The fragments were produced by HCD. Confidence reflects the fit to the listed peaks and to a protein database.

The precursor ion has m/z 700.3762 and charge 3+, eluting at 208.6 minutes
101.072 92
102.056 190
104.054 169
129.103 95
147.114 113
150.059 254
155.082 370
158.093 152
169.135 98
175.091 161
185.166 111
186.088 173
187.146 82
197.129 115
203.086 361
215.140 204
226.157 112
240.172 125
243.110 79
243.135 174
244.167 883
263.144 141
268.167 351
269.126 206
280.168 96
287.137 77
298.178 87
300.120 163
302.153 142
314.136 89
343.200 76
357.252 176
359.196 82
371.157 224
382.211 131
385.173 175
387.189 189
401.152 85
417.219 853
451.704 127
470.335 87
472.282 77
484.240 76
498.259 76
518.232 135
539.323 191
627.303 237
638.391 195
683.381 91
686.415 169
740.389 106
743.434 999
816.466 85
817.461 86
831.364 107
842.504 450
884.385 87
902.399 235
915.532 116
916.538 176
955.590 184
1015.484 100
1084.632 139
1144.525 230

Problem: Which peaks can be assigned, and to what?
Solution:
ion	m/z
imm(E)	102.056
imm(M)	104.054
y1-H2O	129.103
y1	147.114
a2	175.091
b2	203.086
int(LE-CO)	215.140
y2-H2O	226.157
int(LE)	243.135
y2	244.167
b3	302.153
int(SEP)	314.136
y3	357.252
int(PSEA)	385.173
int(AVSE)	387.189
y4	470.335
int(PSEAL)	498.259
b5	518.232
int(PSEALE)	627.303
y6	686.415
y7	743.434
b8	831.364
y8	842.504
b9-H2O	884.385
b9	902.399
y9	955.590
b10	1015.484
y10	1084.632
b11	1144.525

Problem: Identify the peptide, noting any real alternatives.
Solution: MAVSEPSEALELVGTDILPK
Confidence: 99%

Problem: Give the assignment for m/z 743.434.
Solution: It is y7 at m/z 743.434: the last 7 residues (GTDILPK), charge 1+.